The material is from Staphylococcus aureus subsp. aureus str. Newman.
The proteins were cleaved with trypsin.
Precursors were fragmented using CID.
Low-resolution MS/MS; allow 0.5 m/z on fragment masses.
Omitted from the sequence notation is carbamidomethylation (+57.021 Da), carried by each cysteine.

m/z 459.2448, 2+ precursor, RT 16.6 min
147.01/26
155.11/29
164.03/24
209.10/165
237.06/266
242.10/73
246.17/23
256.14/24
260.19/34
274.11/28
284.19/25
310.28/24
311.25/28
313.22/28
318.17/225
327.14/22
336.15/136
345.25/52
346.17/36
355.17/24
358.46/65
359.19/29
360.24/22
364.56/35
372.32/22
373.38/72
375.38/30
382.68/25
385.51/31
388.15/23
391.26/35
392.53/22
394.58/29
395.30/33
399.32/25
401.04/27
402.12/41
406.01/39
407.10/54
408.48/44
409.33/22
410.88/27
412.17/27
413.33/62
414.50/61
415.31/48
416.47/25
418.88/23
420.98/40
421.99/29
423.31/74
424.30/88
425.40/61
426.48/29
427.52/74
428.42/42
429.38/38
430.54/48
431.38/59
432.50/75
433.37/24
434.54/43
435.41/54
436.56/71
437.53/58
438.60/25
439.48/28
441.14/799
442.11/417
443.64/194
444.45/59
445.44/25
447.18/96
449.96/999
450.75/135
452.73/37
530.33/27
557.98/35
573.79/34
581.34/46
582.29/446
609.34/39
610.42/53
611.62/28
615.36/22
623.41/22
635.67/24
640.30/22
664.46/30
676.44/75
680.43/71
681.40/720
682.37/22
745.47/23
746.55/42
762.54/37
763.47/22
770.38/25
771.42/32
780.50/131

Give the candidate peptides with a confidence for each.
HVVPNEGR[Label:13C(6)15N(4)]
Confidence: secure
Could also be: -

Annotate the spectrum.
mz,ion
209.10,a2
237.06,b2
242.10,y2
318.17,b3-H2O
336.15,b3
449.96,precursor-H2O(2+)
582.29,y5
676.44,b6
681.40,y6
682.37,y6 13C
780.50,y7